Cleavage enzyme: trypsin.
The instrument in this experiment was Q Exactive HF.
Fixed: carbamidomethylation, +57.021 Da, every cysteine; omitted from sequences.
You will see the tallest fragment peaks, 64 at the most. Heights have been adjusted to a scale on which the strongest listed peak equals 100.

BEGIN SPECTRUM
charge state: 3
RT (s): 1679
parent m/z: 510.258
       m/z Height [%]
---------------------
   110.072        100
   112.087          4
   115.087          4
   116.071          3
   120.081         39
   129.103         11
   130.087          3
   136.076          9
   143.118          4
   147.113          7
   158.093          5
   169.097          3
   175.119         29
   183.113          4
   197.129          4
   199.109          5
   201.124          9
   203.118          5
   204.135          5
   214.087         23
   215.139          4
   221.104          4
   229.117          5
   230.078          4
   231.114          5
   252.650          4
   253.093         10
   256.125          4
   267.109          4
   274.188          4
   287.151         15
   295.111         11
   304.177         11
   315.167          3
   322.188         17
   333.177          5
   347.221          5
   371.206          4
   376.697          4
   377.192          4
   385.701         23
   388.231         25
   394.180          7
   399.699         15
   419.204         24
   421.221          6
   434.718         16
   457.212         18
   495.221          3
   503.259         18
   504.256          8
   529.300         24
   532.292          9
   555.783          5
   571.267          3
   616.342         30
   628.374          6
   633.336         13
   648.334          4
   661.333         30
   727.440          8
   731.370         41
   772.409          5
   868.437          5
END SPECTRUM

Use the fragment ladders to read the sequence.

For the precursor at m/z 510.258 in charge state 3+, the neutral mass is 1527.752 Da.

Here is the y series, read from the C-terminus and starting from water plus a proton (19.018):
y1 175.119: +156.101 = R
y2 274.188: +99.069 = V
y3 388.231: +114.043 = N
y4 503.259: +115.028 = D
y5 616.342: +113.083 = L/I
y6 731.370: +115.028 = D
y7 868.437: +137.067 = H
Subtracting the last y ion from MH+: 660.32 = a gap that this step does not resolve

Take a proton (1.007) as the start and read the b series from the N-terminus:
b2 304.177: +303.170 = a gap that may be F + R (this step gives no order)
b3 419.204: +115.027 = maybe D
b4 532.292: +113.088 = L/I
b5 661.333: +129.041 = E

Together the steps give (303.170 Da)(115.027 Da)LEHDLDNVR, with each open stretch written as its mass. I and L are not distinguished.

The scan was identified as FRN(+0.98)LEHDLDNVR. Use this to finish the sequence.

- FR: calculated 303.170, observed 303.170
- N(+0.98): calculated 115.027, observed 115.027
The whole peptide comes to 1527.743 Da, against 1527.752 measured.

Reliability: 0.99
Identified fragments:
175.119	y1
274.188	y2
388.231	y3
503.259	y4
616.342	y5
731.370	y6
868.437	y7
434.718	y7 2+
555.783	y9 2+
304.177	b2
419.204	b3
532.292	b4
661.333	b5
399.699	b6 2+
457.212	b7 2+
571.267	b9 2+
158.093	y1-NH3
371.206	y3-NH3
287.151	b2-NH3
633.336	a5
504.256	precursor-H2O 3+
201.124	int. N(+0.98)L-CO
229.117	int. N(+0.98)L
230.078	int. DN
253.093	int. HD
267.109	int. EH
495.221	int. N(+0.98)LEH
110.072	imm. H
112.087	imm. R-NH3
120.081	imm. F